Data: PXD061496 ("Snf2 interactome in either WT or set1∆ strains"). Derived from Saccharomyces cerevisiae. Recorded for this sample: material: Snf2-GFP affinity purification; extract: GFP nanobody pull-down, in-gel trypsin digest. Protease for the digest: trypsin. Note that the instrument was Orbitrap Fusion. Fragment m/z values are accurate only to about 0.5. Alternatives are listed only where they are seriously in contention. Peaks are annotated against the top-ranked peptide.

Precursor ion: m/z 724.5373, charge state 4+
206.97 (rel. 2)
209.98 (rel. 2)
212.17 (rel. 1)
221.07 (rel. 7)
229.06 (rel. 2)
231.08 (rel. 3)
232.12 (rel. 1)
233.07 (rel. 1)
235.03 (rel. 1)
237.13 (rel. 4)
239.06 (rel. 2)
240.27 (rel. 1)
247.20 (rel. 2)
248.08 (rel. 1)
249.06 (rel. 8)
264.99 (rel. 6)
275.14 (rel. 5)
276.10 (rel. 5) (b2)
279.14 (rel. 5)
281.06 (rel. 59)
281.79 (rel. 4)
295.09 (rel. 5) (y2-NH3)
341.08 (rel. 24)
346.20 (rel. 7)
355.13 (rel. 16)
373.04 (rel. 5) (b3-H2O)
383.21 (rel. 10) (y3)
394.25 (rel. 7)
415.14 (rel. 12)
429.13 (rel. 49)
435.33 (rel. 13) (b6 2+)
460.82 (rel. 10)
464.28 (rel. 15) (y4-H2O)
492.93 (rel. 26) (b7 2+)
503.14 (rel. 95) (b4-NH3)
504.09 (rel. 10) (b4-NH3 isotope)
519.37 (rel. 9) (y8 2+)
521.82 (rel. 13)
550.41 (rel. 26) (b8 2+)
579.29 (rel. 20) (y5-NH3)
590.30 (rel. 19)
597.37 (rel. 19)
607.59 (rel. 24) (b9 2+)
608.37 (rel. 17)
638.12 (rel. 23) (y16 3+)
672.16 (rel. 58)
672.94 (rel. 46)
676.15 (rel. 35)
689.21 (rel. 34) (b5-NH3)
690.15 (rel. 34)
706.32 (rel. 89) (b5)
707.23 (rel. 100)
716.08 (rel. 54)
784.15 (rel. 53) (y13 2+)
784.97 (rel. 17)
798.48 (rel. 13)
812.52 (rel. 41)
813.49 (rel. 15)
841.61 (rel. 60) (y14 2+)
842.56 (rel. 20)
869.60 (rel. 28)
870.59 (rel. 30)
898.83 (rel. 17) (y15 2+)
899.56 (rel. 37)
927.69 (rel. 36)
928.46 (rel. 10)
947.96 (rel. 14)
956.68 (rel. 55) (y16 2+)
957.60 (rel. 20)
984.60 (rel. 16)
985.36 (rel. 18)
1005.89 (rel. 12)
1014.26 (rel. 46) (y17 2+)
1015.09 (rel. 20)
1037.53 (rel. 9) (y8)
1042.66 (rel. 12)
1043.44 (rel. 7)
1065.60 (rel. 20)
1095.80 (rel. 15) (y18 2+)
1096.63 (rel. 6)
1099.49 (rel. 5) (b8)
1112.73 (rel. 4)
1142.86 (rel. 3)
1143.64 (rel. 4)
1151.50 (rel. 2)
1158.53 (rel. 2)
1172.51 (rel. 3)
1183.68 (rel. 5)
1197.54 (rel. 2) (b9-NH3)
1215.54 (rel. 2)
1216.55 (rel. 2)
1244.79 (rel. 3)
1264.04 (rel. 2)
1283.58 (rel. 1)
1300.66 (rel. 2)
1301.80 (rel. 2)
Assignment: M(ox)KDEE(cam)YDDDDDNSNVDYYNVAHR
How sure: speculative, 15%
Also possible: M(ox)KDE(cam)EYDDDDDNSNVDYYNVAHR [speculative, 15%]; M(ox)KD(cam)EEYDDDDDNSNVDYYNVAHR [speculative, 5%]
Measured neutral mass: 2894.120 Da